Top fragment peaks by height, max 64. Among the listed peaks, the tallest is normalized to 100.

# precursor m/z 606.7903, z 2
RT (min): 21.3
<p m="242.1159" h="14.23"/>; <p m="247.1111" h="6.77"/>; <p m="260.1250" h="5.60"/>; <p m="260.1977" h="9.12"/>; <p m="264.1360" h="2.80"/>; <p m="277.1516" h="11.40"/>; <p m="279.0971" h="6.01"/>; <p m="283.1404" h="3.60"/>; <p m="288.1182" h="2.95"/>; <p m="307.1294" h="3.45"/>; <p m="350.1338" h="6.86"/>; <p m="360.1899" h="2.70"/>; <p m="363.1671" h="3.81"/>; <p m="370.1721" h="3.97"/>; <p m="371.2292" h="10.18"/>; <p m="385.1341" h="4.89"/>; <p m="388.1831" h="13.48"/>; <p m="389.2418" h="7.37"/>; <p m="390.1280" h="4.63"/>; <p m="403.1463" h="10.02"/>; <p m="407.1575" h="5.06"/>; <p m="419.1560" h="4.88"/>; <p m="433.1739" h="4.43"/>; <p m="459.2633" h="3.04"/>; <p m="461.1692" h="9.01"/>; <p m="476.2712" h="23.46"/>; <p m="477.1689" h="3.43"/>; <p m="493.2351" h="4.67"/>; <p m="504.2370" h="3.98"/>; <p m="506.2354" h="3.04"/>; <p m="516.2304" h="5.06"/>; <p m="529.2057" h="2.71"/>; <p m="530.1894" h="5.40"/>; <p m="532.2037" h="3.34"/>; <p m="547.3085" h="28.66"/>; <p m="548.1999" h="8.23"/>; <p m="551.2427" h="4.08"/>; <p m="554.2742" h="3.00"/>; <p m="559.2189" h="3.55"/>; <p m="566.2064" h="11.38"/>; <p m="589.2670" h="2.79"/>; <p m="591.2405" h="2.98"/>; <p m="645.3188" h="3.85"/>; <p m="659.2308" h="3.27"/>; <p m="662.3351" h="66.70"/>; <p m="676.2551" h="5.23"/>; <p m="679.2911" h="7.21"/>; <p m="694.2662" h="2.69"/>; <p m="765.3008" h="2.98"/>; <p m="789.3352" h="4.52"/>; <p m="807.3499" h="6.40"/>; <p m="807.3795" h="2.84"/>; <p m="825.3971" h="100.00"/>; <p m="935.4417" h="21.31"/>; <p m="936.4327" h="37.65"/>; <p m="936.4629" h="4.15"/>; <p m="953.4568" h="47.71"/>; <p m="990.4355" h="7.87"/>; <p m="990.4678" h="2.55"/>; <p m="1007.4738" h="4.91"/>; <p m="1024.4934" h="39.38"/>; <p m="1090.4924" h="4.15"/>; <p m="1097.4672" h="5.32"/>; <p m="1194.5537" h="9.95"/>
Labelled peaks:
260.1977  y2 +IK
389.2418  y3 +E
476.2712  y4 +S
547.3085  y5 +A
662.3351  y6 +D
825.3971  y7 +Y
953.4568  y8 +Q
1024.4934  y9 +A
260.1250  b3 +STA
388.1831  b4 +Q
551.2427  b5 +Y
371.2292  y3-H2O
807.3795  y7-H2O
935.4417  y8-H2O
936.4327  y8-NH3
1007.4738  y9-NH3
504.2370  y9-NH3²⁺
554.2742  y10-H2O²⁺
242.1159  b3-H2O
370.1721  b4-H2O
360.1899  a4
279.0971  internal-YD
288.1182  internal-ASE
350.1338  internal-YDA
363.1671  internal-AQY
403.1463  internal-DASE
407.1575  internal-QYD
Leading candidate: STAQYDASEIK
ID confidence: 99%
Mods: none
Monoisotopic mass: 1211.5670 Da
Intensity explained: 72%
Backbone bonds with an ion: 8 of 10

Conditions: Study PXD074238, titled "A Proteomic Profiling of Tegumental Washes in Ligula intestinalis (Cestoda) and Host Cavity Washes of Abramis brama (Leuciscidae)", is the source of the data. Recorded for this sample: extract: PBS wash with protease inhibitors. The proteins were cleaved with trypsin. Instrument: timsTOF Pro.